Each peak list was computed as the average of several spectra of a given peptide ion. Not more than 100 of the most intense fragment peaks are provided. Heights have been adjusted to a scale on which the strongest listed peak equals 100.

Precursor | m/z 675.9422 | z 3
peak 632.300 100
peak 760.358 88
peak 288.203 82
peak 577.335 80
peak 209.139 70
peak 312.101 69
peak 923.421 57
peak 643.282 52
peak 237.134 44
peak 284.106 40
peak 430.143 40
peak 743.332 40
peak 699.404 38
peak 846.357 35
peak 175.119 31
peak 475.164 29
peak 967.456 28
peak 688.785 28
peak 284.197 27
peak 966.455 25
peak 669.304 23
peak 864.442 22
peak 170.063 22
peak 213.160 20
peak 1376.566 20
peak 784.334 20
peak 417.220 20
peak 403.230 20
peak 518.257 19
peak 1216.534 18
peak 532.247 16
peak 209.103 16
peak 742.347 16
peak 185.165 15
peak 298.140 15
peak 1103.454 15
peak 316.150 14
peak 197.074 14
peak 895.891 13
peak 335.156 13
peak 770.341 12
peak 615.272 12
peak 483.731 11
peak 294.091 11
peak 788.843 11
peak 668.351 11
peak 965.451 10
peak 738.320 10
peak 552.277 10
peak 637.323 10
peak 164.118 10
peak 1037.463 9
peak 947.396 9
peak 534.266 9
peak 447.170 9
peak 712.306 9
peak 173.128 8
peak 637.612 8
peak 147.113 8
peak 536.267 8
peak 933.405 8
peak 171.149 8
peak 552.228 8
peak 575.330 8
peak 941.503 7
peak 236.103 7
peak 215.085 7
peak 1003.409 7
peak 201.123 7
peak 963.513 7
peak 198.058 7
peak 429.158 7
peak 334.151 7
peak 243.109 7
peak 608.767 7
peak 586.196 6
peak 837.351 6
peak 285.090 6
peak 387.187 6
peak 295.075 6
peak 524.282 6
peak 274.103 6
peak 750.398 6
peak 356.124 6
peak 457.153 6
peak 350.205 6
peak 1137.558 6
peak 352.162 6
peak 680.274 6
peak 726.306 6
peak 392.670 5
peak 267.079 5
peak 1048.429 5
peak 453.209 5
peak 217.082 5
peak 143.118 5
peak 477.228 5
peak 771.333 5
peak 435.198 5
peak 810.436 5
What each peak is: 209.139 a2, 643.282 p-H3PO4+++, 237.134 b2, 846.357 y14-H3PO4++, 175.119 y1, 688.785 y11-H3PO4++, 669.304 y5, 1376.566 y11-H3PO4, 784.334 y6, 417.220 y3, 1216.534 y10-H3PO4, 532.247 y4, 298.140 int(VDT-H2O), 1103.454 y9-H3PO4, 316.150 int(VDT), 895.891 y15-H3PO4++, 335.156 y5++, 788.843 y13-H3PO4++, 738.320 y12-H3PO4++, 552.277 b5, 947.396 y7, 534.266 b5-H2O, 712.306 b6, 552.228 y9-H3PO4++, 334.151 b3-H2O, 608.767 y10-H3PO4++, 524.282 a5, 352.162 b3, 392.670 y6++, 453.209 b4, 435.198 b4-H2O
Plausible peptides:
- HVDTVC[Carbamidomethyl]IS[Phospho]SYDHDNQR (confidence 0.55)
- HVDTVC[Carbamidomethyl]ISS[Phospho]YDHDNQR (confidence 0.45)
Localization is not certain.
Protein's organism: Escherichia coli

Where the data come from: Sampled organism(s): Escherichia coli. Fragmentation was done with HCD.